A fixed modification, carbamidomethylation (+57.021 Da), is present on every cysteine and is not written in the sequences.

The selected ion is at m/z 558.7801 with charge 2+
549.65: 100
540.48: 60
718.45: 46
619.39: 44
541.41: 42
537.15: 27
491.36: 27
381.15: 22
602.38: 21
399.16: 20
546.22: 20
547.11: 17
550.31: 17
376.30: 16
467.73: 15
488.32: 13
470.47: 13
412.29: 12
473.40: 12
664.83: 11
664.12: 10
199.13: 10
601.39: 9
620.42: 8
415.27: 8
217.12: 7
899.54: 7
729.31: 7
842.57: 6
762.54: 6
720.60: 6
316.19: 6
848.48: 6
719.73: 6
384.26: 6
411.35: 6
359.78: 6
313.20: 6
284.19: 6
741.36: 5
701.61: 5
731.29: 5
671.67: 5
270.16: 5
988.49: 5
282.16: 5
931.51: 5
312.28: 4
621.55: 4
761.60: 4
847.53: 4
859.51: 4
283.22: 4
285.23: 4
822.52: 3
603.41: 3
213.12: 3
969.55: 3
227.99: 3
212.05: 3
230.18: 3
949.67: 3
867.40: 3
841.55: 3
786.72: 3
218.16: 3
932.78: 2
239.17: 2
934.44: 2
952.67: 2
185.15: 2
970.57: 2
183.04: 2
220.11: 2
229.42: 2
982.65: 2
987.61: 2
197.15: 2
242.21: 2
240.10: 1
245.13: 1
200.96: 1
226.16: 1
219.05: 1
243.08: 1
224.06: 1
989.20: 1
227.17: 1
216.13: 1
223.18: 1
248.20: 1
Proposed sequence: [-17.0265]-QASEVQDTKK
Conf.: 0.99
Close rivals: none close
Mods: cyclisation to pyroglutamate on the N-terminus
Formula: C46H77N13O19
Theoretical neutral mass: 1115.5459 Da
Precursor error: -0.2 ppm
Explained intensity: 45%
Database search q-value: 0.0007
Fragment annotation: 376.30: y3, 491.36: y4, 619.39: y5, 718.45: y6, 359.78: y6++, 847.53: y7, 934.44: y8, 467.73: y8++, 270.16: b3, 399.16: b4, 741.36: b7, 473.40: y4-H2O, 601.39: y5-H2O, 602.38: y5-NH3, 988.49: y9-NH3, 381.15: b4-H2O, 549.65: precursor-H2O++, 603.41: y5-NH3 iso1, 620.42: y5 iso1

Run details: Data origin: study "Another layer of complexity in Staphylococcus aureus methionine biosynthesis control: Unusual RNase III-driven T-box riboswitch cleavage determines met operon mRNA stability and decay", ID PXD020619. The sample material stems from Staphylococcus aureus subsp. aureus str. Newman. Experimental condition: strain: Newman; material: cells; medium: chemically defined medium without methionine; treatment: methionine addition after methionine deprivation; dose: 10 mM methionine. Proteolysis was carried out with trypsin. Fragment tolerance: 0.5 m/z.